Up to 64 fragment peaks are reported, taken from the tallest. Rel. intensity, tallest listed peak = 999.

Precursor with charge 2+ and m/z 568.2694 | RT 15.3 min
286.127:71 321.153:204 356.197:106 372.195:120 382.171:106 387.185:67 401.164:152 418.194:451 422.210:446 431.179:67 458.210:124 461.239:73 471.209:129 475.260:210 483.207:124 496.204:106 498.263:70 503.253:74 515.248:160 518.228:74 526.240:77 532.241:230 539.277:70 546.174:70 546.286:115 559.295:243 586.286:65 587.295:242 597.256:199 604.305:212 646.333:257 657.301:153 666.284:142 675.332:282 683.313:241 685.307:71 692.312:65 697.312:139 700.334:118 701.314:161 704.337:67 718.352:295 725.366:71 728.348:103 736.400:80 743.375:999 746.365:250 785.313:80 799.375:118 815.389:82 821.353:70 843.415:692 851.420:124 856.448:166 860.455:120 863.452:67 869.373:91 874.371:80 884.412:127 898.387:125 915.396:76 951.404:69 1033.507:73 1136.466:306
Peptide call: ALNGFTNPSTN - 99%
PTMs: none
Precursor mass error: -5.5 ppm
Share of listed intensity explained: 20%
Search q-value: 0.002
Termini: one end was not made by the enzyme
Stretches of unproven order: A1-L2, N3-G4, S9-N11
Ion assignments:
286.127 71 n/a
321.153 204 n/a
356.197 106 b4
372.195 120 n/a
382.171 106 n/a
387.185 67 n/a
401.164 152 y4-17
418.194 451 y4
422.210 446 n/a
431.179 67 n/a
458.210 124 n/a
461.239 73 n/a
471.209 129 n/a
475.260 210 n/a
483.207 124 n/a
496.204 106 n/a
498.263 70 n/a
503.253 74 b5
515.248 160 n/a
518.228 74 n/a
526.240 77 n/a
532.241 230 y5
539.277 70 n/a
546.174 70 n/a
546.286 115 n/a
559.295 243 n/a
586.286 65 n/a
587.295 242 n/a
597.256 199 n/a
604.305 212 b6
646.333 257 n/a
657.301 153 n/a
666.284 142 n/a
675.332 282 n/a
683.313 241 n/a
685.307 71 n/a
692.312 65 n/a
697.312 139 n/a
700.334 118 b7-18
701.314 161 b7-17
704.337 67 n/a
718.352 295 b7
725.366 71 n/a
728.348 103 n/a
736.400 80 n/a
743.375 999 n/a
746.365 250 n/a
785.313 80 n/a
799.375 118 n/a
815.389 82 b8
821.353 70 n/a
843.415 692 n/a
851.420 124 n/a
856.448 166 n/a
860.455 120 n/a
863.452 67 n/a
869.373 91 n/a
874.371 80 n/a
884.412 127 b9-18
898.387 125 n/a
915.396 76 n/a
951.404 69 y9
1033.507 73 n/a
1136.466 306 n/a

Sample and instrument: Digestion enzyme: trypsin. Which instrument? timsTOF Pro.